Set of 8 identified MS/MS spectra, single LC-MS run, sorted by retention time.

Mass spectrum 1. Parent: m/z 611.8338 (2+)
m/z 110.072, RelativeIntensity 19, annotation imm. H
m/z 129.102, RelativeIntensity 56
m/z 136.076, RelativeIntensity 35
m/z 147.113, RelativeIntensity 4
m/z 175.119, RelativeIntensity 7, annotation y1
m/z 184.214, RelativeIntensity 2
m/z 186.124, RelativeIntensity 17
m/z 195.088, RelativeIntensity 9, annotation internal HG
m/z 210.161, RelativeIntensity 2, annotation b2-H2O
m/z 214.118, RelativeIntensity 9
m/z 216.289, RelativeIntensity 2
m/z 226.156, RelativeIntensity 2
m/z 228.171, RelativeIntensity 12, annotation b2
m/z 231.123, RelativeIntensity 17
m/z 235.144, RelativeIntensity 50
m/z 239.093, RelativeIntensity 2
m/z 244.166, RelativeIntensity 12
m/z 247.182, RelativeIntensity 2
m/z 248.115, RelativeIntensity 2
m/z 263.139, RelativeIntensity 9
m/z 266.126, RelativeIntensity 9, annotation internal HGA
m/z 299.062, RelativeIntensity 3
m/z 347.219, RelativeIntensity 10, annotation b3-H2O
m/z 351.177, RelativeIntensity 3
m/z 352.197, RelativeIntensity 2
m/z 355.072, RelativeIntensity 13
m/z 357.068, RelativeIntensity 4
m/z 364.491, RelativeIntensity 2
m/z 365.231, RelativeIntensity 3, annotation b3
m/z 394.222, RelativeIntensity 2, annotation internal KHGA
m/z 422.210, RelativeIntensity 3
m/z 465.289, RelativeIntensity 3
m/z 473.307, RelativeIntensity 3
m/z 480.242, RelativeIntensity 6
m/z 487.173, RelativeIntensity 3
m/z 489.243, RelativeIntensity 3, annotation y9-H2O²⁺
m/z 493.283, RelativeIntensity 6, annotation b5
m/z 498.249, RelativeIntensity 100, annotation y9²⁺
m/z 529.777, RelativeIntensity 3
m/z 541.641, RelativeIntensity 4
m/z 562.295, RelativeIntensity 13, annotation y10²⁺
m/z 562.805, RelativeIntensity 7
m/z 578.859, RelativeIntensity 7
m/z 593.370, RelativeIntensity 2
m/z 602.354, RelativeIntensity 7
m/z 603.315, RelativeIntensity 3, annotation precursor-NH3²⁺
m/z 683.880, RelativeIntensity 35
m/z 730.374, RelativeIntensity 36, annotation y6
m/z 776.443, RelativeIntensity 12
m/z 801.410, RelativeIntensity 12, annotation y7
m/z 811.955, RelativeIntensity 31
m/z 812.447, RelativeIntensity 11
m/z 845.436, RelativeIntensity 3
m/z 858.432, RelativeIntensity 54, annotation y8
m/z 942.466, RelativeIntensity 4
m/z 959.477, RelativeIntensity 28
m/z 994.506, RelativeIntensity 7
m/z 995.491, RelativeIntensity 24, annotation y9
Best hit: VKHGAPEETVR (secure, 99%)
Calculated monoisotopic mass: 1221.6466 Da
Precursor error: +5.3 ppm
Taxon: Nasonia vitripennis

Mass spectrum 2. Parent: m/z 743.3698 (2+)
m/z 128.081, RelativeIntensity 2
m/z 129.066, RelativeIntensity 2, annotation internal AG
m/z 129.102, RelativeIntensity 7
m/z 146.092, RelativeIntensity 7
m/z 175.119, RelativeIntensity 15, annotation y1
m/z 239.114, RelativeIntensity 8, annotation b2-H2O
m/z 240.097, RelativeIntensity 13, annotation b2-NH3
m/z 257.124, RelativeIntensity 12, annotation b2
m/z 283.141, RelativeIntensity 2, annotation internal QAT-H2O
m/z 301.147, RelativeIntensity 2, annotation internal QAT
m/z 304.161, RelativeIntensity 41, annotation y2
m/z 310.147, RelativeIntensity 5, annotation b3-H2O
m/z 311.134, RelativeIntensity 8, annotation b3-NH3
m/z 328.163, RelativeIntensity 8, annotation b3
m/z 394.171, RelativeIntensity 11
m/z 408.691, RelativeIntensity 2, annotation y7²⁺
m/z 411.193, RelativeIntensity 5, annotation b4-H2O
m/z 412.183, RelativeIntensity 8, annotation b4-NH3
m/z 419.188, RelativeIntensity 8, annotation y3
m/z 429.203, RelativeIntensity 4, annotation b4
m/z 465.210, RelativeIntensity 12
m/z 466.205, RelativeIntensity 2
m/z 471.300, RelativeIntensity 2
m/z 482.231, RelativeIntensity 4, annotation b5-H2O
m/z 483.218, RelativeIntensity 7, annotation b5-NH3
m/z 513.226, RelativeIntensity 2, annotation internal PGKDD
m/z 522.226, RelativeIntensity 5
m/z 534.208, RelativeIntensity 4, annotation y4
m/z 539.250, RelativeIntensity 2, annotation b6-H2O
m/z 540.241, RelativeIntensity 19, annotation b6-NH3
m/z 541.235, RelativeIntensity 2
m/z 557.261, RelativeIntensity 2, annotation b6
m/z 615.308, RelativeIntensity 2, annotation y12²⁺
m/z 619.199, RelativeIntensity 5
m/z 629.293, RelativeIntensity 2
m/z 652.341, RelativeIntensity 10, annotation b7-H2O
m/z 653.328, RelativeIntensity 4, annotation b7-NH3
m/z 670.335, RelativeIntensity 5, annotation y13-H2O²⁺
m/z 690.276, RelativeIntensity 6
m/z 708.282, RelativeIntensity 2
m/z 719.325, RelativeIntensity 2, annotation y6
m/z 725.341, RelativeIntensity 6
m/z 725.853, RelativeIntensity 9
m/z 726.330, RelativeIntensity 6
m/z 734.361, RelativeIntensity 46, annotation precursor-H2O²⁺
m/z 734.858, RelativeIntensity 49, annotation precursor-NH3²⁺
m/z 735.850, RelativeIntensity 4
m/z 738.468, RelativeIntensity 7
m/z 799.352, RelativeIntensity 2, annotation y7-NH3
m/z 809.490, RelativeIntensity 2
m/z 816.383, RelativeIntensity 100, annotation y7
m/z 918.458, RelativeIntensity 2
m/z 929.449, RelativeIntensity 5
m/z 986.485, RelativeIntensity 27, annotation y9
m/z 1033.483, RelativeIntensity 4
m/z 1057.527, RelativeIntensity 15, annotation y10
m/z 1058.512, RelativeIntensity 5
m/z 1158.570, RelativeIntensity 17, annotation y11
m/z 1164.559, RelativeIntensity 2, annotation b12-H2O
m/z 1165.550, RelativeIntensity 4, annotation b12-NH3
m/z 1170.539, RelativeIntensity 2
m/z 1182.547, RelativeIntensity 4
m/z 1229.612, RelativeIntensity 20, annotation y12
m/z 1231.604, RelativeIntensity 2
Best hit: QQATAGIPGKDDER (secure, 99%)
Calculated monoisotopic mass: 1484.7219 Da
Precursor error: +2.1 ppm
Taxon: Nasonia vitripennis

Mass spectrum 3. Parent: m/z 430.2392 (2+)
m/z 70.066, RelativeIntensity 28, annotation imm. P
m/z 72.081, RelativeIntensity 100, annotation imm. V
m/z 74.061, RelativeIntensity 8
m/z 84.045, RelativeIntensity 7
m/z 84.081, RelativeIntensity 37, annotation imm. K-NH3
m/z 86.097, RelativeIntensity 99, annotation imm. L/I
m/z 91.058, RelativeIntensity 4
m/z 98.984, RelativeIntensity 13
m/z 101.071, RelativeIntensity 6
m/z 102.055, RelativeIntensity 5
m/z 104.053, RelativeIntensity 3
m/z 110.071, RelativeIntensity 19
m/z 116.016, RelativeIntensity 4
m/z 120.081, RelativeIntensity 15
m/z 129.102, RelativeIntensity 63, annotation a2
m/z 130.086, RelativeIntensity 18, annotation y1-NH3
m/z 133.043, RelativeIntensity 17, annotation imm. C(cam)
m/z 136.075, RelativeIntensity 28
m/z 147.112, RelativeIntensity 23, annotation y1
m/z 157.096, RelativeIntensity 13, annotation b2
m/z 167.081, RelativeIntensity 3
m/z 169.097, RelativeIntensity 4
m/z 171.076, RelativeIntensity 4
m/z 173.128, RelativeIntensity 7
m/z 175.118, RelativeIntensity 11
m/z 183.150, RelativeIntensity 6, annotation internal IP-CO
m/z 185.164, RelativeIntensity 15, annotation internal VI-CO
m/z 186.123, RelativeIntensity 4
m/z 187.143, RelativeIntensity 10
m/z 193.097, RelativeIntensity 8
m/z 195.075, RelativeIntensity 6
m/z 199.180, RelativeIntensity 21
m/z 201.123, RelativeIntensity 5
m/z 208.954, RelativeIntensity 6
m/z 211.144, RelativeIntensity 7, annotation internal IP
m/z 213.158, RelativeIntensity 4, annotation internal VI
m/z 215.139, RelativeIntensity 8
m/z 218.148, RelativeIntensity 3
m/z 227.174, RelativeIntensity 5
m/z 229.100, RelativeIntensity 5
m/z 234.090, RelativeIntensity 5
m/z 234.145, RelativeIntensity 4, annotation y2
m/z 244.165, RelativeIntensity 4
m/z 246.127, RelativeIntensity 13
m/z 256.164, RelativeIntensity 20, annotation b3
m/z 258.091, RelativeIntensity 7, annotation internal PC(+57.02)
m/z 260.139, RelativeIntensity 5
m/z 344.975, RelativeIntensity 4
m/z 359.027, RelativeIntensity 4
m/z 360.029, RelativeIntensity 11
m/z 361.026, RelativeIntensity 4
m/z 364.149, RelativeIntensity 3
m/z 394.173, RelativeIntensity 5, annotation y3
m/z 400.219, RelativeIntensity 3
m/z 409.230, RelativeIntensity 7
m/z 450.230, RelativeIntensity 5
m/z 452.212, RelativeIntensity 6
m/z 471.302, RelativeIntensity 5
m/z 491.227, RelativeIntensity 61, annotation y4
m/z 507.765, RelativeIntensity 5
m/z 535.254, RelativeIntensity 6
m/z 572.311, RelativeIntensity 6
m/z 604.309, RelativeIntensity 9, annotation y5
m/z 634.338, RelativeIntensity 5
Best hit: VGVIPC(+57.02)SK (secure, 99%)
Calculated monoisotopic mass: 858.4633 Da
Precursor error: +0.6 ppm
Taxon: Nasonia vitripennis

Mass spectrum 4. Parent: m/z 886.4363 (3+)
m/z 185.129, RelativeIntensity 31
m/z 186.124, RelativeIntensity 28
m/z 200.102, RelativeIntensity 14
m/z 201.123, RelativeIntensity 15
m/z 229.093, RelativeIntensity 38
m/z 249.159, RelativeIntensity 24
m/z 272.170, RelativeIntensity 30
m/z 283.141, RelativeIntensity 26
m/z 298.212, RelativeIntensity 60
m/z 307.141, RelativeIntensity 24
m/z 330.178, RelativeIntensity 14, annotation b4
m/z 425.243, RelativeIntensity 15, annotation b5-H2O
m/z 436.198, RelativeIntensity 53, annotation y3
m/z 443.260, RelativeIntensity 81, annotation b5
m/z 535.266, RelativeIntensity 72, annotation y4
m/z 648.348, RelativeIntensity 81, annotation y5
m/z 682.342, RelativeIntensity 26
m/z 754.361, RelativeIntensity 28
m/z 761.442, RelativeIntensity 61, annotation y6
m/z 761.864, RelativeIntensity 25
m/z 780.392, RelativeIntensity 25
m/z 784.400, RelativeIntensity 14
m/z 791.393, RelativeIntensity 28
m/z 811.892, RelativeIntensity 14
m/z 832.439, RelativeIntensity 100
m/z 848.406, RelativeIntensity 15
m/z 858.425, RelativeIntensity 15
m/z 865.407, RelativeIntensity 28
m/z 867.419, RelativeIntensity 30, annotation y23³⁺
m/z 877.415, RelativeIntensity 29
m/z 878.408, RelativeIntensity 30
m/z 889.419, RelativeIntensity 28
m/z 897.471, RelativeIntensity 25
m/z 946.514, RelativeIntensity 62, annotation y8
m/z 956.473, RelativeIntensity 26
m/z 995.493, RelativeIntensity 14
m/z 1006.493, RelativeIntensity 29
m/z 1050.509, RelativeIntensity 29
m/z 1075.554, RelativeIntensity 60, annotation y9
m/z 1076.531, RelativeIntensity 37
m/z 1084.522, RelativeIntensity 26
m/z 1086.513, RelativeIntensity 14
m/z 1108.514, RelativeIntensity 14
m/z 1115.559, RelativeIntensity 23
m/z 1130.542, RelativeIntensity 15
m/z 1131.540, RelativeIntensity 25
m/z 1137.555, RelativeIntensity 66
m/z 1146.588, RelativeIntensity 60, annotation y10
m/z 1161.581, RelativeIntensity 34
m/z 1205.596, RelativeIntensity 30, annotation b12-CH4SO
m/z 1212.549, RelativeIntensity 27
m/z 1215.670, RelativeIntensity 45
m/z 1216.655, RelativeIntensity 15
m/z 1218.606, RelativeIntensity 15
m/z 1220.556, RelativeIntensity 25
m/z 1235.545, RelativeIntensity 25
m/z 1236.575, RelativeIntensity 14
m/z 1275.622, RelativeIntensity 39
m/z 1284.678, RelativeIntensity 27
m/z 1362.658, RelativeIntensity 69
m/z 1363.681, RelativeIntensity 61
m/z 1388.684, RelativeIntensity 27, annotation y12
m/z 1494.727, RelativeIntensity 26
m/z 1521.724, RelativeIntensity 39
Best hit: GSGKIPAFNM(+15.99)SYNQAENALLVC(+57.02)TR (probable, 90%)
Calculated monoisotopic mass: 2656.2738 Da
Precursor error: +5.0 ppm
Taxon: Nasonia vitripennis
Likely interfering peptide: AIIISGGPSSVYAVDAPR, 2+, precursor 886.98. Ions: b2 185.129, y2 272.170, b3 298.212, y11 1161.581, b13 1216.655, y12 1218.606, y14 1362.658

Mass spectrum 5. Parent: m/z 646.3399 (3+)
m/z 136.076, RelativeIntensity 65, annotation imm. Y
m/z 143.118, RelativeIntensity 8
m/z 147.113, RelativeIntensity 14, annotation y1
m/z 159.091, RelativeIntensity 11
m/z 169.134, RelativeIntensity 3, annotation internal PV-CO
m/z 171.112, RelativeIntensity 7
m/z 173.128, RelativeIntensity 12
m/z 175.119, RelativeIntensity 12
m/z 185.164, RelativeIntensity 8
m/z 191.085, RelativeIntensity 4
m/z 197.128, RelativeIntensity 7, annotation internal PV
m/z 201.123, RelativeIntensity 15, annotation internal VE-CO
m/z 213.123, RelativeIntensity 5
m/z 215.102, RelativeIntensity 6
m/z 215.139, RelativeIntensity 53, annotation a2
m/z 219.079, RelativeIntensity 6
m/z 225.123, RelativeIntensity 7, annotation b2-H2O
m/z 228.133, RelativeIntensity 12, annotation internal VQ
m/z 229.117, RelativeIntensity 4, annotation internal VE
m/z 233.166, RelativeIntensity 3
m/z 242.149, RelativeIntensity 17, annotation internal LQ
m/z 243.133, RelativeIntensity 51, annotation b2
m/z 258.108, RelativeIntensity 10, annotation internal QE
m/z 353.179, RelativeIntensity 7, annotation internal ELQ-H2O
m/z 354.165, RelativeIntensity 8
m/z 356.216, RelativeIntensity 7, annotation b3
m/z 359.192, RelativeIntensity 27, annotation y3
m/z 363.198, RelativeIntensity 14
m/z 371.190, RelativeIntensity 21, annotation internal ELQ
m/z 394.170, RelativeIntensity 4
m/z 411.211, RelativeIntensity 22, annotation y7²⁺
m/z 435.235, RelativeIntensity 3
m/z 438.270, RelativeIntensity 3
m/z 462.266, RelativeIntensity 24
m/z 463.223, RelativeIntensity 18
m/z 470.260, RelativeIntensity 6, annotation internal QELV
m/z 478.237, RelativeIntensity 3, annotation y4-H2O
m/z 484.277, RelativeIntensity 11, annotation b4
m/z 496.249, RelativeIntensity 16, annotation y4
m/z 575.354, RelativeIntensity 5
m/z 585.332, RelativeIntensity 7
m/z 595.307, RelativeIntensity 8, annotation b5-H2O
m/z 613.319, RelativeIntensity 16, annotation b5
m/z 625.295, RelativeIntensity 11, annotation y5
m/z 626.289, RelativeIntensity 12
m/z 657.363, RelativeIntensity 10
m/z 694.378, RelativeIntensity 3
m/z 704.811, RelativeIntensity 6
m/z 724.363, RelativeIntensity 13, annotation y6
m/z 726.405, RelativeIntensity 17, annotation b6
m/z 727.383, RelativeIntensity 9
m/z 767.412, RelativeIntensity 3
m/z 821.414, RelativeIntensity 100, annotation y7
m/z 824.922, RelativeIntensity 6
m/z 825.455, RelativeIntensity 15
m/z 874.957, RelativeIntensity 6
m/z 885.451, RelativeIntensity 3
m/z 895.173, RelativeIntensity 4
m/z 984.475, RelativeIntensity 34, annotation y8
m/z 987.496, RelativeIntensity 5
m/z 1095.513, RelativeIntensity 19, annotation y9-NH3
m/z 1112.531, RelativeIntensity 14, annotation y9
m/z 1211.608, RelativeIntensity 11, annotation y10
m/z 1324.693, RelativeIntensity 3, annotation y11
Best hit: LELQELVQYPVEHPDK (secure, 99%)
Calculated monoisotopic mass: 1935.9942 Da
Precursor error: +1.9 ppm
Taxon: Nasonia vitripennis

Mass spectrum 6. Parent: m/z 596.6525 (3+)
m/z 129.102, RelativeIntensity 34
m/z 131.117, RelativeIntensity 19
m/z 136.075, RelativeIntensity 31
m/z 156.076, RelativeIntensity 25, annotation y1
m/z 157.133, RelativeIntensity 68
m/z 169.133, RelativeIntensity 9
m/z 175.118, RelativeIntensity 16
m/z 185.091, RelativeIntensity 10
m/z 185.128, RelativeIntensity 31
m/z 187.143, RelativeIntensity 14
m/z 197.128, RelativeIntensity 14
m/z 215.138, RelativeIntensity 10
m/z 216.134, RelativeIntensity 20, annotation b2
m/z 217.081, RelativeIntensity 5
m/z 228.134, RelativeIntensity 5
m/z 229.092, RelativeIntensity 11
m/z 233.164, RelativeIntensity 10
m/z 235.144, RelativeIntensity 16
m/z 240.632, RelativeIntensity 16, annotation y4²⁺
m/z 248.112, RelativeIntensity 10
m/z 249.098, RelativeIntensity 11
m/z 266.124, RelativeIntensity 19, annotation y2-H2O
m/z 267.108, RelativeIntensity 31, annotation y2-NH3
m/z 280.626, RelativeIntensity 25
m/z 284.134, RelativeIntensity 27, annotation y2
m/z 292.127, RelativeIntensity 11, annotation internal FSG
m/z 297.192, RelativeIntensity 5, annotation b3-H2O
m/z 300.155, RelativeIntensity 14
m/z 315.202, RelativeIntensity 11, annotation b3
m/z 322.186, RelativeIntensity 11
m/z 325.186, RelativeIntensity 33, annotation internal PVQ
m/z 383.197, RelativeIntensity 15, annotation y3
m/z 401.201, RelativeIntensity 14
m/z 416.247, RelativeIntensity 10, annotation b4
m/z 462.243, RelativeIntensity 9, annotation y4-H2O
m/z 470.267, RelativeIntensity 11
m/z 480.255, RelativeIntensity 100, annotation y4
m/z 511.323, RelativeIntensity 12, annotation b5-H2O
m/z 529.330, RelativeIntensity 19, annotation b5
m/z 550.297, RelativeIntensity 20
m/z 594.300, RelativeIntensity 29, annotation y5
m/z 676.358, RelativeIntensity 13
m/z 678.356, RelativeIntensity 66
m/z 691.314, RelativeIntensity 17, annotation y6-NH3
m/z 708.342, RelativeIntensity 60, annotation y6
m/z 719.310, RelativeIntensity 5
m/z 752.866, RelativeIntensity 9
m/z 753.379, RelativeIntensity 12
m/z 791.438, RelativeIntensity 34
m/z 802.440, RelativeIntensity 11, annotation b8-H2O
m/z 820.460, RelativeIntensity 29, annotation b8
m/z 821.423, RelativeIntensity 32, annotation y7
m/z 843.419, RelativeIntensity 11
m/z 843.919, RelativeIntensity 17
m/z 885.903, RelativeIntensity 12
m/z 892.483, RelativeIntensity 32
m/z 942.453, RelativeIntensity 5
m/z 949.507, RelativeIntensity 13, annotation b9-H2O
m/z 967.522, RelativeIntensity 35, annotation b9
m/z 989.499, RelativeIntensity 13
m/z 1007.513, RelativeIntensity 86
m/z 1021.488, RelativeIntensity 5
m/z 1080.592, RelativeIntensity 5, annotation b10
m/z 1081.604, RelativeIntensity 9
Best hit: SKVTIFSGFLNNPVQH (secure, 99%)
Calculated monoisotopic mass: 1786.9366 Da
Precursor error: -0.5 ppm
Taxon: Nasonia vitripennis

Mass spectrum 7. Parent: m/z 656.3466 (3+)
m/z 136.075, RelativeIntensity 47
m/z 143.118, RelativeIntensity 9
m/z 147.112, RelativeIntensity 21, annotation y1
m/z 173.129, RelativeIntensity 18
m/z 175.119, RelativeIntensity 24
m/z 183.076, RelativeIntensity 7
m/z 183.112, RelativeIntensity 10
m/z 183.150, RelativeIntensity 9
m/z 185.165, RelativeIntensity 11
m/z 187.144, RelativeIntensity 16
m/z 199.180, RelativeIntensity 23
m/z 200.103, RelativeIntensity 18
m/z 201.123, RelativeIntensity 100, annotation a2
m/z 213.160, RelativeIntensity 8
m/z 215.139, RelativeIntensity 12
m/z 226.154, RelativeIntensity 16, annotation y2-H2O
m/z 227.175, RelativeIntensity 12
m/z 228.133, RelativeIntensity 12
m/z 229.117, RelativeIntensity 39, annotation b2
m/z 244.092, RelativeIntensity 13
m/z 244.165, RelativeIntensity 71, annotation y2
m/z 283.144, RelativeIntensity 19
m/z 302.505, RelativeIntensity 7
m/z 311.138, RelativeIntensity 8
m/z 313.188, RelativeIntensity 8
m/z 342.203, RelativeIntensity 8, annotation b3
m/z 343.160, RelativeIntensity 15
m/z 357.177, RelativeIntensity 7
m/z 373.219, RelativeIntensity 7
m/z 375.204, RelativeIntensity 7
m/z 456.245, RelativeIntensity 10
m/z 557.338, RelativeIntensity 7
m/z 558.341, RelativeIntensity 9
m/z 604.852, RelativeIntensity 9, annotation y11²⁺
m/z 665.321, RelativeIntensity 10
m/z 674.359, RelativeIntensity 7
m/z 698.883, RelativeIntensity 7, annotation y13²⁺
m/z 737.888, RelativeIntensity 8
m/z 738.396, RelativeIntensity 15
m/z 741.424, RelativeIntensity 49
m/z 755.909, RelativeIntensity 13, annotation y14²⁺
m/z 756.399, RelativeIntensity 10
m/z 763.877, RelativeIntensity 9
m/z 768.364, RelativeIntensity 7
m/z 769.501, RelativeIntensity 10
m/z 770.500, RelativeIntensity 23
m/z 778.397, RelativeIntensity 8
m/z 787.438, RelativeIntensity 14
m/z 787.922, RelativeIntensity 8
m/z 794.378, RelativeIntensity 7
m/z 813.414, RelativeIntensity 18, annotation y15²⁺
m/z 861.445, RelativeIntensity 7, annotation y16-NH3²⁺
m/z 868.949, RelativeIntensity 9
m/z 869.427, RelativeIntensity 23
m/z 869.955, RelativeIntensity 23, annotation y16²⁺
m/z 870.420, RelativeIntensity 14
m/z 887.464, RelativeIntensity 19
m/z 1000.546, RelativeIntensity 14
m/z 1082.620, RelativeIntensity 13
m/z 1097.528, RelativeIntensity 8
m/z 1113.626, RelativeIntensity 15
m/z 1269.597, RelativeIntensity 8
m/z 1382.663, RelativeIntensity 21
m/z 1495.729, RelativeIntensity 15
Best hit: DILDNGMPARDVELAIPK (probable, 90%)
Calculated monoisotopic mass: 1966.0194 Da
Precursor error: -0.7 ppm
Taxon: Nasonia vitripennis
Likely interfering peptide: VQDLIPILNER, 2+, precursor 655.38. Ions: y1 175.119, b2 228.133, b3 343.160, b4 456.245, y6 741.424, y9 1082.620

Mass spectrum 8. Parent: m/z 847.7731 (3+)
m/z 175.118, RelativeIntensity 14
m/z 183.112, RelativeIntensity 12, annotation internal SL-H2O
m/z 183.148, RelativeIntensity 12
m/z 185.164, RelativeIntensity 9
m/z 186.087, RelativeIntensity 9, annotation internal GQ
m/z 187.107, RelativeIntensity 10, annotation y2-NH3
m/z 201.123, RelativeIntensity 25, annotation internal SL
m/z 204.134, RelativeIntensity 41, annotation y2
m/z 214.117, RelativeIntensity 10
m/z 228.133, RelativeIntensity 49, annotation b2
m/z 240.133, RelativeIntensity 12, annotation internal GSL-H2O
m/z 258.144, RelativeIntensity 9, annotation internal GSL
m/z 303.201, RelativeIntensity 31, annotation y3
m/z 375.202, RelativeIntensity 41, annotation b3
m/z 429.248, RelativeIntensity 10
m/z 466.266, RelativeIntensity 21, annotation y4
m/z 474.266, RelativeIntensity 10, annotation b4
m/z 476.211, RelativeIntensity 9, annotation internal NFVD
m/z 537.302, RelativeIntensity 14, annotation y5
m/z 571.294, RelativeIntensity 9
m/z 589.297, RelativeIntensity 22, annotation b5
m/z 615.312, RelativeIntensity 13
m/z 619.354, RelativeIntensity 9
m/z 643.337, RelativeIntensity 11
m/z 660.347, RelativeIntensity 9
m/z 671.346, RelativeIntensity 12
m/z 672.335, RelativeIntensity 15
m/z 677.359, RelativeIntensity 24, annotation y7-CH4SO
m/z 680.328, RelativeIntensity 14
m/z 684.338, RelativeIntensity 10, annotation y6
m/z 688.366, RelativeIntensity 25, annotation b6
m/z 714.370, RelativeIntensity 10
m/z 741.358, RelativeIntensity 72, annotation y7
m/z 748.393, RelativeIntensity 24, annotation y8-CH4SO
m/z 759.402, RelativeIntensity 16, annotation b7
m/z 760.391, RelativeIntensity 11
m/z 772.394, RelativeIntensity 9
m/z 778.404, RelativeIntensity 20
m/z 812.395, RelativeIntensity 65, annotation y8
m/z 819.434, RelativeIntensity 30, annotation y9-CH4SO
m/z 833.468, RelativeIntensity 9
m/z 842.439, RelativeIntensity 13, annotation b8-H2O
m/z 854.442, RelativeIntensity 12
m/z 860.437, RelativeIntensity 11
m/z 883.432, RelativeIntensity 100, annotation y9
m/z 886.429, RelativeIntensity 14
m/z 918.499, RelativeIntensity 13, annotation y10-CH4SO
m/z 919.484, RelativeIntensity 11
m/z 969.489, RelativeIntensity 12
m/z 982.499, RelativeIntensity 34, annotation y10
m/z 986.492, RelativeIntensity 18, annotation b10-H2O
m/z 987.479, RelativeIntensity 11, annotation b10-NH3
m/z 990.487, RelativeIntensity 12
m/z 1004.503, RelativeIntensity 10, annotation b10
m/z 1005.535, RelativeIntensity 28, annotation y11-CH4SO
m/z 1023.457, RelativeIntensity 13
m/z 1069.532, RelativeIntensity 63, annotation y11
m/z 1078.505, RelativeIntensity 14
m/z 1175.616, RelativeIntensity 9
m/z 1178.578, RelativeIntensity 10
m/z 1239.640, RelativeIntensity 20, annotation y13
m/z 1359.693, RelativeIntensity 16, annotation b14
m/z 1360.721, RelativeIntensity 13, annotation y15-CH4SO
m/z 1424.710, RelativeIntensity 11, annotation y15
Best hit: LNFVDVATGSLGQGLSVAAGM(+15.99)AYVGK (secure, 99%)
Calculated monoisotopic mass: 2540.2945 Da
Precursor error: +1.2 ppm
Taxon: Nasonia vitripennis

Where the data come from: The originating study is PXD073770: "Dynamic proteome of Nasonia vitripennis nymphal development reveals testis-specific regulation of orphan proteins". The sample comes from Nasonia vitripennis. Proteomic profiling of heads, legs and testes of Nasonia vitripennis males across four successive pupal stages (white, red-eyed white, bicolor, black nymph), with a focus on testis differentiation. Each tissue and stage was sampled as three independent pools of 64 wasps. enzyme=trypsin. Spectra from Q Exactive HF.